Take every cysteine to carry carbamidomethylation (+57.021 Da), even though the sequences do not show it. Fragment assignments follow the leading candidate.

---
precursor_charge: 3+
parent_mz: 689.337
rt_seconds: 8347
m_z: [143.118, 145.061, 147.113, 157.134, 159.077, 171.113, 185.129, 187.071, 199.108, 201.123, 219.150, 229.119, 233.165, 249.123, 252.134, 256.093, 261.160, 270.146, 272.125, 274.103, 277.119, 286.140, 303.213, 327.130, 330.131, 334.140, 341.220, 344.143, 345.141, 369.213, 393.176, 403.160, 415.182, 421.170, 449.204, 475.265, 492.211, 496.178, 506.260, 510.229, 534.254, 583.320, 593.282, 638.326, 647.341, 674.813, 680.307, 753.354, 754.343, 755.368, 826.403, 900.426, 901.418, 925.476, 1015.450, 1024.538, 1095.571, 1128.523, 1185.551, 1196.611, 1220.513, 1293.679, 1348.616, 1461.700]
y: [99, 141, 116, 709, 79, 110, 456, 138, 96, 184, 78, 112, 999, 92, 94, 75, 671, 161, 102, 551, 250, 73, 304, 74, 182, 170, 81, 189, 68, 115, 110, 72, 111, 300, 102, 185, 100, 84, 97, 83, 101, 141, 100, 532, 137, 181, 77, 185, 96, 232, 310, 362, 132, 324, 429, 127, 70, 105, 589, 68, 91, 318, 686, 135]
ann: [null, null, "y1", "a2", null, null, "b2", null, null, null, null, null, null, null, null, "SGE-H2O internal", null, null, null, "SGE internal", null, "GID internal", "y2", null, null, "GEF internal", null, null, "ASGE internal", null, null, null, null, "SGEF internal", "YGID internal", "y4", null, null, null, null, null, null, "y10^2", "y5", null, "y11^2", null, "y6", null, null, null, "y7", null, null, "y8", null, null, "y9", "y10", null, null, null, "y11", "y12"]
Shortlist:
1. LASGEFIYGIDFDYGDRK (99%)
Mods: none
Elemental formula: C95H136N22O30
Calculated monoisotopic mass: 2064.9793 Da
Share of listed intensity explained: 48%
Backbone bonds with an ion: 12 of 17
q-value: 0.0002
From protein: Low-density lipoprotein receptor-related protein (lrp-1, Q04833)
Precursor neutral mass: 2064.989 Da

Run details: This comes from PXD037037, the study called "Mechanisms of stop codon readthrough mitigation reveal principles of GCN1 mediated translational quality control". The study's record names Caenorhabditis elegans and Homo sapiens. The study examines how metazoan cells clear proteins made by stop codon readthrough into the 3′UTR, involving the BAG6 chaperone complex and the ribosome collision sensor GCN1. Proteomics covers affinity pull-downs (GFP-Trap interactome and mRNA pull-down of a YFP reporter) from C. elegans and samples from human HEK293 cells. For digestion, trypsin was used. Instrument: Q Exactive HF; fragmentation: HCD.